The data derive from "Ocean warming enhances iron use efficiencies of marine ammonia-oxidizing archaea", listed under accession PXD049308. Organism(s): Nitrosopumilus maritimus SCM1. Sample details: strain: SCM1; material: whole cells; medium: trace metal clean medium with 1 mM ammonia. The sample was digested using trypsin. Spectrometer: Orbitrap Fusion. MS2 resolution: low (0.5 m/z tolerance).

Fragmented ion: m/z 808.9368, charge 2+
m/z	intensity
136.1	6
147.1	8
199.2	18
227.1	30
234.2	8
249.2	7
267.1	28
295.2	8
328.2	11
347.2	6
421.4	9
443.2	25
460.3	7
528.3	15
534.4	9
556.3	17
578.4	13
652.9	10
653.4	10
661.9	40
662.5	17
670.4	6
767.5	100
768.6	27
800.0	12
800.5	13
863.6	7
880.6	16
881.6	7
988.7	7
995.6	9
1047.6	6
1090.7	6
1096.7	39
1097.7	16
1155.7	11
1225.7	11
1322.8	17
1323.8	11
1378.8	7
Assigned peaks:
136.1  immonium Y
147.1  y1
234.2  y2
267.1  a2
295.2  b2
347.2  y3
443.2  y4-NH3
460.3  y4
652.9  y12-H2O²⁺
661.9  y12²⁺
670.4  y6
767.5  y7
768.6  y7 M+1
800.0  parent-H2O²⁺
863.6  y8-NH3
880.6  y8
881.6  y8 M+1
995.6  y9
1096.7  y10
1097.7  y10 M+1
1225.7  y11
1322.8  y12
1323.8  y12 M+1
Top candidate: MYPETDIPPIIISK
Conf.: 0.99
Mods: none
Molecular formula: C75H121N15O22S
Calculated mass: 1615.8531 Da
Backbone bonds with an ion: 11 of 13
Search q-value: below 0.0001
Protein: Glutamyl-tRNA(Gln) amidotransferase subunit E (gatE, A9A138)
Protein positions: 430-443
Organism: Nitrosopumilus maritimus
Measured neutral mass: 1615.859 Da
Residues the ladder does not order: M1-Y2, P9-I10